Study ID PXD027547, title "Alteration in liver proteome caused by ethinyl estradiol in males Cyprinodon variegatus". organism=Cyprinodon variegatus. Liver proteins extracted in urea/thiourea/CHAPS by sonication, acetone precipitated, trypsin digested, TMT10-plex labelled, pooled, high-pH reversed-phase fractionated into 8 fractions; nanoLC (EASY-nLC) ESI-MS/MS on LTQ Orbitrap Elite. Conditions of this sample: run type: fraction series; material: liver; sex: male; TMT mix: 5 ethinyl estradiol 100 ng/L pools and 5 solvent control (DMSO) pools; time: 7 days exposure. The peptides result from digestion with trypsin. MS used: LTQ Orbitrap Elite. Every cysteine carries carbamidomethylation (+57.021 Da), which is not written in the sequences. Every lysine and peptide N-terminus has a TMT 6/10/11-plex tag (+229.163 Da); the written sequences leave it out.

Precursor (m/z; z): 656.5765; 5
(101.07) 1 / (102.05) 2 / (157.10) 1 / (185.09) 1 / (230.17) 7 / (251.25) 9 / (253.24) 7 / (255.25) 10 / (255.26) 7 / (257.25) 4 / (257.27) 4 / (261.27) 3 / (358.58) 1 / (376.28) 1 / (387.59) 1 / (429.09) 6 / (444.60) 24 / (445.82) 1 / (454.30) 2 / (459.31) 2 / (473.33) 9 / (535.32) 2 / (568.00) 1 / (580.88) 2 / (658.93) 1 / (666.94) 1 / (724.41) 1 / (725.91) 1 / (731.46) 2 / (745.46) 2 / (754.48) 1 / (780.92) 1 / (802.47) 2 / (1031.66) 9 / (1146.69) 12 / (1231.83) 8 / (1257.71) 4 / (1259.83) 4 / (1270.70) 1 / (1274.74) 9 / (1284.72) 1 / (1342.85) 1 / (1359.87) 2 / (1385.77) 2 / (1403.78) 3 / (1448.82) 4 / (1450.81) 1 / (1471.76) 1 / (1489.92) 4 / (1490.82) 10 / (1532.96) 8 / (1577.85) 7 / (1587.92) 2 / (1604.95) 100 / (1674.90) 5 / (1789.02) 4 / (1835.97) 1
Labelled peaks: y1 +K 376.28 | y2 +P 473.33 | y4++ +SK 459.31 | y5 +N 1031.66 | y6 +D 1146.69 | y7 +Q 1274.74 | y8 +E 1403.78 | y9 +S 1490.82 | y10 +S 1577.85 | y11 +P 1674.90 | b3+++ +KKE 358.58 | b4++ +S 580.88 | b4+++ 387.59 | b5 +V 1259.83 | b6+++ +T 454.30 | b7 +E 1489.92 | b7++ 745.46 | b8 +D 1604.95 | b9+++ +P 568.00 | b10 +S 1789.02 | y7-NH3 1257.71 | y8-H2O 1385.77 | y10-NH3++ 780.92 | b8-NH3 1587.92 | a5 1231.83 | internal PS-CO 157.10 | internal PS 185.09 | imm Q 101.07 | imm E 102.05 | whole tag 230.17
Interpretation: KKESVTEDPSSEQDNSKPK (0.99)
Modified residues: only the fixed ones
Molecular formula: C127[13C]20H245N30[15N]5O47
Calculated mass: 3277.8380 Da
Mass error: +2.5 ppm
Intensity explained: 67%
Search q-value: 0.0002
From protein: Serine/threonine-protein phosphatase PGAM5, mitochondrial (A0A3Q2DXG7)
Organism: Cyprinodon variegatus
Neutral mass: 3277.846 Da